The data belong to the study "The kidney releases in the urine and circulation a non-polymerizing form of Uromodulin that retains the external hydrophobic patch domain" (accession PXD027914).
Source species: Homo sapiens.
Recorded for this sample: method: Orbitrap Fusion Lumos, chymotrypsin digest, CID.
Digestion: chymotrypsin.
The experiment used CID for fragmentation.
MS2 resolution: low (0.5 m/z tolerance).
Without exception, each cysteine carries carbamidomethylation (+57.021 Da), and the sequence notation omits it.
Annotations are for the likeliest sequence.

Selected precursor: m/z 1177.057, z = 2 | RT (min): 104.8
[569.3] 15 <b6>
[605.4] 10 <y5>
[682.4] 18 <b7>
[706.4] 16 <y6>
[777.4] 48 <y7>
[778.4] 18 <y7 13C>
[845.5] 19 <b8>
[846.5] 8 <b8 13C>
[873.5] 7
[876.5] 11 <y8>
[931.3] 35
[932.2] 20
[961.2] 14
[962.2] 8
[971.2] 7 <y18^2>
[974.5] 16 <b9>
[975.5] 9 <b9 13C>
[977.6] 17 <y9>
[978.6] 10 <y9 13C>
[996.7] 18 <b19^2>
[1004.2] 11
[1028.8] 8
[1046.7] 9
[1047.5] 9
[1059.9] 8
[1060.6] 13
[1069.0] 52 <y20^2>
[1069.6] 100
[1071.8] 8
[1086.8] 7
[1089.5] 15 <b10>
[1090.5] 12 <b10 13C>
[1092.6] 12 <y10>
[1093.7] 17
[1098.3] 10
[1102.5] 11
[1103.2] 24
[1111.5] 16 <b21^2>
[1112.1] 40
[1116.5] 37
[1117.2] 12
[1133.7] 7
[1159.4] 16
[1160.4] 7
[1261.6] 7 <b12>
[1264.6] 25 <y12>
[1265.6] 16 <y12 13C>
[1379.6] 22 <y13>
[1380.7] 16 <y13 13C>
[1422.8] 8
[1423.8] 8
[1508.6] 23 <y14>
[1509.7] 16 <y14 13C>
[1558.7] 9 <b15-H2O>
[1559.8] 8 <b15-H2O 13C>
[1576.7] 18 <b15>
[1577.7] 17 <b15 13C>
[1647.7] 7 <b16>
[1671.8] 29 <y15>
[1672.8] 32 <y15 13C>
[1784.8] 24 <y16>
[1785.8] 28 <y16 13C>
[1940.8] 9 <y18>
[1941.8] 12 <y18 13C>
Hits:
1) TDPVGVLYEDGDDTVATRSTEL (confidence 99%)
Calculated mass: 2352.0969 Da | Explained intensity: 59% | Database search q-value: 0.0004 | Source protein: Phosphatidylcholine-sterol acyltransferase (LCAT, P04180)